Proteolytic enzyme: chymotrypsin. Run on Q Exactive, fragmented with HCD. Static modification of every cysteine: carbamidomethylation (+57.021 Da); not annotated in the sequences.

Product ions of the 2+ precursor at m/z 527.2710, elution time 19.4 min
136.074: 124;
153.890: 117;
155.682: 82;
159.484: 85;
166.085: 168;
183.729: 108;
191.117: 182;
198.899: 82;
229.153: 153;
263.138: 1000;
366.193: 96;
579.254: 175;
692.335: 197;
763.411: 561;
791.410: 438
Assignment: RYGSDIVPF (99%)
Elemental formula: C49H72N12O14 | Calculated mass: 1052.5291 Da | Residues whose order the peaks leave open: R1-D5
Fragment assignments: [(166.09, "y1"), (263.14, "y2"), (579.25, "b5"), (692.34, "b6"), (791.41, "b7"), (763.41, "a7"), (136.07, "Y immonium")]